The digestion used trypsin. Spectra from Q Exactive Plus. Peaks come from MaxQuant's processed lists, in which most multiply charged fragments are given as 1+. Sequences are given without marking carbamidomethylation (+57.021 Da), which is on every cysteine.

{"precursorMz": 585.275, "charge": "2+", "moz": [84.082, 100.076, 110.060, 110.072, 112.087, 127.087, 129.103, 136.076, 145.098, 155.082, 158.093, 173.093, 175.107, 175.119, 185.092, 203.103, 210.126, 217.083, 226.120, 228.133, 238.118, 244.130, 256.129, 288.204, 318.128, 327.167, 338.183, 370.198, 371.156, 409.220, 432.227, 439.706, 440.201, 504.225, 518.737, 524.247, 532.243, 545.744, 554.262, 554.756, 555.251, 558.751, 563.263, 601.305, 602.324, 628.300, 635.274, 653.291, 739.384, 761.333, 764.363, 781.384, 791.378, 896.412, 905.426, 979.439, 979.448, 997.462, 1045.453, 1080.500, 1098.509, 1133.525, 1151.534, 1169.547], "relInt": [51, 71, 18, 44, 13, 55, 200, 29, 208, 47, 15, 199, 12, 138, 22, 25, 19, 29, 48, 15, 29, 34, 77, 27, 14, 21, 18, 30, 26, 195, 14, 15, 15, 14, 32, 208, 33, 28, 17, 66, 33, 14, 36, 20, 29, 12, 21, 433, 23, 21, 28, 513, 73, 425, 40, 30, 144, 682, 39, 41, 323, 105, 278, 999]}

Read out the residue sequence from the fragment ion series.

Precursor m/z = 585.275, charge = 2+, neutral mass = 1168.535 Da.

y series from the C-terminal end, starting value H2O + H+ (19.018):
y1 175.119: +156.101 = R
y2 338.183: +163.064 = Y
y3 409.220: +71.037 = A
y4 524.247: +115.027 = D
y5 653.291: +129.044 = E
y6 781.384: +128.093 = K
y7 896.412: +115.028 = D
y8 997.462: +101.050 = T
y9 1098.509: +101.047 = T
Interval from the last y ion to the full peptide (MH+): 71.03 = A

Take a proton (1.007) as the start and read the b series from the N-terminus:
b2 173.093: +172.086 = a gap (could be A + T, in either order)
b(n) 761.333: +588.240 = residues not identified by this step
Step from the last b ion to MH+ less water: 390.20 = residues not identified by this step

The peptide assignment is ATTDKEDAYR, for which the calculated mass is 1168.536 Da.

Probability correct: 99%
Marked peaks:
- immonium K-NH3, 84.082
- immonium R-NH3, 112.087
- immonium Y, 136.076
- a2+, 145.098
- b2-H2O+, 155.082
- y1-NH3+, 158.093
- b2+, 173.093
- int(TT-CO), 175.107
- y1+, 175.119
- int(TT-H2O), 185.092
- int(TT), 203.103
- int(TD), 217.083
- int(DK), 244.130
- b3-H2O+, 256.129
- int(TTD), 318.128
- y2+, 338.183
- b4-H2O+, 371.156
- y3+, 409.220
- y7-H2O++, 439.706
- y7-NH3++, 440.201
- y4+, 524.247
- b6-H2O+, 628.300
- y5-H2O+, 635.274
- y5+, 653.291
- b7+, 761.333
- y6-NH3+, 764.363
- y6+, 781.384
- y7+, 896.412
- y8-H2O+, 979.448
- y8+, 997.462
- y9-H2O+, 1080.500
- y9+, 1098.509
- p+, 1169.547